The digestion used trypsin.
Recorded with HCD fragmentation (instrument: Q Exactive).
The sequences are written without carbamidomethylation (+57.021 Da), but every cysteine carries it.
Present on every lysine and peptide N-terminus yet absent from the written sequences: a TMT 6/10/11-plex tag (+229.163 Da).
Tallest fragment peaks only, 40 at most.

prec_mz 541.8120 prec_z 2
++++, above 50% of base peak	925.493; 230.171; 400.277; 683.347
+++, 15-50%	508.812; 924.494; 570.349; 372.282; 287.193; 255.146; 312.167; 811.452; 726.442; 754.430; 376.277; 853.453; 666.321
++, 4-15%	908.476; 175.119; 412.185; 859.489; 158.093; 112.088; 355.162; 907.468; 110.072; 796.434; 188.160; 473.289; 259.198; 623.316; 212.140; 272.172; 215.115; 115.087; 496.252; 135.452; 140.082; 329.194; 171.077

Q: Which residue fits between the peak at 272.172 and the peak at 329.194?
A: gap=57.022; residue=glycine (G); residue mass=57.021

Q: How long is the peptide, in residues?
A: It contains 9 residues.

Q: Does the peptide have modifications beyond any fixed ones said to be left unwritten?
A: No modifications to list.

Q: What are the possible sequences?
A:
1. GLPGEAGPR, secure, 99%

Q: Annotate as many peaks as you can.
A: 230.171 whole tag; 400.277 b2; 683.347 y7; 372.282 a2; 287.193 b1; 255.146 y2-NH3; 312.167 y3-NH3; 811.452 b7; 726.442 a6; 754.430 b6; 666.321 y7-NH3; 175.119 y1; 412.185 int. PGEAG; 158.093 y1-NH3; 112.088 immonium R-NH3; 355.162 int. PGEA; 796.434 y8; 259.198 a1; 272.172 y2; 329.194 y3

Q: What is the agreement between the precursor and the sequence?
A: Calculation gives m/z 541.8114, hence an error of +1.1 ppm.